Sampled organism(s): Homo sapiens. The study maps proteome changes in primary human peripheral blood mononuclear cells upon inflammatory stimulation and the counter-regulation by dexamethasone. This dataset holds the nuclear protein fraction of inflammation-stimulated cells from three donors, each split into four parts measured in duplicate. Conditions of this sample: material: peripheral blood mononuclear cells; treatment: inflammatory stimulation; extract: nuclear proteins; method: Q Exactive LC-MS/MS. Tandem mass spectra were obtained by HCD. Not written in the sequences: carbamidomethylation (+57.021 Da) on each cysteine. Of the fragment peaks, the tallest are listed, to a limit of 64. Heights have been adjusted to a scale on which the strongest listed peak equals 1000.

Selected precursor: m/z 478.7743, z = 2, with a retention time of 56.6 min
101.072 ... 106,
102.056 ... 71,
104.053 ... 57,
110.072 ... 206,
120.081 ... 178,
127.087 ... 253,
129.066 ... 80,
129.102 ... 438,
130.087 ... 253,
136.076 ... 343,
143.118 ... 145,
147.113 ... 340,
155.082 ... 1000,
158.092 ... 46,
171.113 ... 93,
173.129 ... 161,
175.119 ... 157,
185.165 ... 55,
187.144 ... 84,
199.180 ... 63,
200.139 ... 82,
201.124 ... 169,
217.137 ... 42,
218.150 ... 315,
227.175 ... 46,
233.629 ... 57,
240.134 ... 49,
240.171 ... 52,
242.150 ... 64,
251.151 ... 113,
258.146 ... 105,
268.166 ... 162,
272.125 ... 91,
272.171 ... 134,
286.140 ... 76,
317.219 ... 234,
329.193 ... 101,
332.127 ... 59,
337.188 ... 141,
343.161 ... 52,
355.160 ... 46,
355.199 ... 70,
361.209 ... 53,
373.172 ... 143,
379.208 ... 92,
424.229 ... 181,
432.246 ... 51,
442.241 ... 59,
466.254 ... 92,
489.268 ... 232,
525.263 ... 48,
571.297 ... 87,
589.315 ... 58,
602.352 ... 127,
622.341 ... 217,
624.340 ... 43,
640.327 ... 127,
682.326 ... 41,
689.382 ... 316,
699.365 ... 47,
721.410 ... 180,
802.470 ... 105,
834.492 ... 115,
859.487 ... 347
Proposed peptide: PGISIGDVAK
Est. probability: 50%
Not ruled out: PGLSIGDVAK (50%)
Peak assignments for the leading candidate:
y1: 147.113
y2: 218.150
y3: 317.219
y4: 432.246
y5: 489.268
y6: 602.352
y7: 689.382
y8: 802.470
y9: 859.487
b2: 155.082
b3: 268.166
b4: 355.199
b7: 640.327
y1-H2O: 129.102
y1-NH3: 130.087
y2-H2O: 200.139
y2-NH3: 201.124
b4-H2O: 337.188
a2: 127.087
a3: 240.171
int(GI-CO): 143.118
int(GI): 171.113
int(GIS-H2O): 240.134
int(GIS): 258.146
int(GDV): 272.125
int(IGD): 286.140
int(GDVA): 343.161
int(SIGD): 373.172